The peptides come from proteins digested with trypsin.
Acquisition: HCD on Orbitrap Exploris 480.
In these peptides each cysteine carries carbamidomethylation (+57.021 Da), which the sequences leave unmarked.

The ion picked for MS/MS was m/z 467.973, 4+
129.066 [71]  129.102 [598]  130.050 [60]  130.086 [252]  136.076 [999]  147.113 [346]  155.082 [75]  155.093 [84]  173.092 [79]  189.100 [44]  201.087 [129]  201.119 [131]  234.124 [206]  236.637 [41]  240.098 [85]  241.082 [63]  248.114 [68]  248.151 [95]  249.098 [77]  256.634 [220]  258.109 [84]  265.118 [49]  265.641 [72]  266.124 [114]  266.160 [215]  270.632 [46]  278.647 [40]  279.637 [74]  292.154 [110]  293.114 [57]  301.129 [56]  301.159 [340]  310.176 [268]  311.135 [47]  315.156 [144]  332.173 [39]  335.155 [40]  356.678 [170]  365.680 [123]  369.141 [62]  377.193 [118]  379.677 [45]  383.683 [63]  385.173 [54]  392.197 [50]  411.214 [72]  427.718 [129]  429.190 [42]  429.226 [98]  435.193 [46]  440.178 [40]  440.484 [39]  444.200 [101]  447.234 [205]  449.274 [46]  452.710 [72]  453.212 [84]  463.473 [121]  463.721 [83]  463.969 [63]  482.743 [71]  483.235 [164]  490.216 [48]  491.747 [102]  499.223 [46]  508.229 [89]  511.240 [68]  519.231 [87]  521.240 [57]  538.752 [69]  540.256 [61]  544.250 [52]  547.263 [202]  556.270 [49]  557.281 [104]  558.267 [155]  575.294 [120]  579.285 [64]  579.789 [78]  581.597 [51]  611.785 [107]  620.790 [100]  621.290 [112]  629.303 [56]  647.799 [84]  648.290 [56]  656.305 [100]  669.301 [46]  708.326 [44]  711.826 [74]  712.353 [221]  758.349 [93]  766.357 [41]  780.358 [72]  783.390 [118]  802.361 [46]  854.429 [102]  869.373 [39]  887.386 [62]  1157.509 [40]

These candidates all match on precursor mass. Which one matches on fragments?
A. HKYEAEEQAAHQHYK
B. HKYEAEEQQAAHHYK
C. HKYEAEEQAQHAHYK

Final answer: A, HKYEAEEQAAHQHYK.

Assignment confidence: 0.99
Explained peaks: 147.11 y1 | 310.18 y2 | 447.23 y3 | 575.29 y4 | 712.35 y5 | 356.68 y5^2+ | 783.39 y6 | 392.20 y6^2+ | 854.43 y7 | 427.72 y7^2+ | 491.75 y8^2+ | 556.27 y9^2+ | 620.79 y10^2+ | 656.31 y11^2+ | 802.36 y13^2+ | 266.16 b2 | 429.23 b3 | 558.27 b4 | 279.64 b4^2+ | 629.30 b5 | 315.16 b5^2+ | 758.35 b6 | 379.68 b6^2+ | 887.39 b7 | 444.20 b7^2+ | 508.23 b8^2+ | 1157.51 b10 | 647.80 b11^2+ | 711.83 b12^2+ | 780.36 b13^2+ | 129.10 y1-H2O | 130.09 y1-NH3 | 557.28 y4-H2O | 766.36 y6-NH3 | 383.68 y6-NH3^2+ | 483.24 y8-NH3^2+ | 547.26 y9-H2O^2+ | 611.79 y10-H2O^2+ | 248.15 b2-H2O | 411.21 b3-H2O | 540.26 b4-H2O | 270.63 b4-H2O^2+ | 869.37 b7-H2O | 435.19 b7-H2O^2+ | 499.22 b8-H2O^2+ | 463.47 p-H2O^4+ | 463.72 p-NH3^4+ | 173.09 internal EA-CO | 201.09 internal EA | 240.10 internal EQ-H2O | 258.11 internal EQ | 265.12 internal YE-CO | 266.12 internal HQ | 293.11 internal YE | 301.13 internal HY | 429.19 internal QHY | 136.08 imm(Y) | 463.97 p-NH3^4+ iso1 | 621.29 y10^2+ iso1